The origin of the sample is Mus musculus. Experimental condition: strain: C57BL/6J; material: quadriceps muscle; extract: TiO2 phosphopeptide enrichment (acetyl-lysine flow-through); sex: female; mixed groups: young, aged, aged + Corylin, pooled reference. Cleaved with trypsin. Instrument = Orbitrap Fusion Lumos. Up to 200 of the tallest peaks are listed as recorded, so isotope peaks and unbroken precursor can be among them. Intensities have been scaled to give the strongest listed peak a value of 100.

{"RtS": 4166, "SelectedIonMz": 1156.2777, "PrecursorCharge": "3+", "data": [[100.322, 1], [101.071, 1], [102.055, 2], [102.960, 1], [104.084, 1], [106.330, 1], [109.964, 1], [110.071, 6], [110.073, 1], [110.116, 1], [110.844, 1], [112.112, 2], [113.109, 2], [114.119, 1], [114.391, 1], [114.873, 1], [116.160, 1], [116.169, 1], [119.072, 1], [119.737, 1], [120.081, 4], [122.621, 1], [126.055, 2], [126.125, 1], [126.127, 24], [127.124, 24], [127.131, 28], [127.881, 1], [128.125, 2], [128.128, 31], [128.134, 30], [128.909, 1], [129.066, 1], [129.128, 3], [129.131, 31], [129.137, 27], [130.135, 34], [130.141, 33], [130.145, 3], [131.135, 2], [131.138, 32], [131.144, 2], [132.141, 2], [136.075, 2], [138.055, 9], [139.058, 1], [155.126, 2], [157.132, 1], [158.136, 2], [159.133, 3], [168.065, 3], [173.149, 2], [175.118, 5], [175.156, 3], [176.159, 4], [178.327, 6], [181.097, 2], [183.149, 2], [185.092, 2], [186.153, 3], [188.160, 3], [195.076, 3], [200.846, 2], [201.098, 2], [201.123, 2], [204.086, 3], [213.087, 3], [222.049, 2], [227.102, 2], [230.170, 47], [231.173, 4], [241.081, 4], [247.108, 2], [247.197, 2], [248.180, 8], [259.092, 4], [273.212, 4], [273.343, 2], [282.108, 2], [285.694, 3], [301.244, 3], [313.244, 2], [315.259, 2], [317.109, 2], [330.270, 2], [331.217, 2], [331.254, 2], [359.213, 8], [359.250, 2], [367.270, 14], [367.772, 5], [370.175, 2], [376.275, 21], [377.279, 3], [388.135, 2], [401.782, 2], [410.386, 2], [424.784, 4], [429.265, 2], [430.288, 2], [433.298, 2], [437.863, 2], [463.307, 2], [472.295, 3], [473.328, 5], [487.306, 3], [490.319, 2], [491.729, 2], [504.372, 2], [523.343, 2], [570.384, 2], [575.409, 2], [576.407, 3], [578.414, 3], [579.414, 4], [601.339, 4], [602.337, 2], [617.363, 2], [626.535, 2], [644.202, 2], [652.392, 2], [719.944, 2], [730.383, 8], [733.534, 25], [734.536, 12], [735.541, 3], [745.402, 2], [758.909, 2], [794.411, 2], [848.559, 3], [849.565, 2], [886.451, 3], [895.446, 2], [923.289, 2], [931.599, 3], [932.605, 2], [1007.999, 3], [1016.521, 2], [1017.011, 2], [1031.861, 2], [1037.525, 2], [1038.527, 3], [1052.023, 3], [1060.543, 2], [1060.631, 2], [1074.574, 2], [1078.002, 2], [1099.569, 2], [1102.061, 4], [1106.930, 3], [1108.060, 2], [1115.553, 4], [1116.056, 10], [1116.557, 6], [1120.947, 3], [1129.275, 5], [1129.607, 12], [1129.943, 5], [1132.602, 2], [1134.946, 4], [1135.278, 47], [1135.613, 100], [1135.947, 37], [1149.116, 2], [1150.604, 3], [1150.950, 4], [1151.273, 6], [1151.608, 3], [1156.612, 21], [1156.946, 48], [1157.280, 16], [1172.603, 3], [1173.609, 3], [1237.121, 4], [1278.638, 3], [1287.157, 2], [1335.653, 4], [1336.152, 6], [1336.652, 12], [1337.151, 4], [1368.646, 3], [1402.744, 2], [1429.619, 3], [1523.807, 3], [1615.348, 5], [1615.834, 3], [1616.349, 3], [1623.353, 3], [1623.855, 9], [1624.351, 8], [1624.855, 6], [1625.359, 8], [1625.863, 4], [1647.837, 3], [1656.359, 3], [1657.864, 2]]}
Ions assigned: immonium Q at 101.071; immonium E at 102.055; reporter ion at 126.125; reporter ion at 126.127; reporter ion at 127.124; reporter ion at 127.131; reporter ion at 128.125; reporter ion at 128.128; reporter ion at 128.134; reporter ion at 129.128; reporter ion at 129.131; reporter ion at 129.137; reporter ion at 130.135; reporter ion at 130.141; reporter ion at 130.145; reporter ion at 131.135; reporter ion at 131.138; reporter ion at 131.144; reporter ion isotope at 132.141; cleaved tag at 230.170; cleaved tag isotope at 231.173; a1 at 331.217; b1 at 359.213; y1-NH3 at 359.250; y2 2+ at 367.270; y2 2+ isotope at 367.772; y1 at 376.275; y1 isotope at 377.279; y3 2+ at 424.784; b2 at 472.295; b3 at 601.339; b3 isotope at 602.337; b4 at 730.383; y2 at 733.534; y2 isotope at 734.536; y2 2nd isotope at 735.541; y3 at 848.559; y3 isotope at 849.565; b14 2+ at 886.451; y4-CH4SO at 931.599; y4-CH4SO isotope at 932.605; b19 2+ at 1115.553; b19 2+ isotope at 1116.056; b19 2+ 2nd isotope at 1116.557; parent-CH4SO 3+ at 1134.946; parent-NH3 3+ at 1150.604
Best hit: (+229.16)-ELEEISERLEEAGGATSAQIEM(+15.99)N(+0.98)K(+229.16)K(+229.16) [40%]
Neutral mass: 3465.811 Da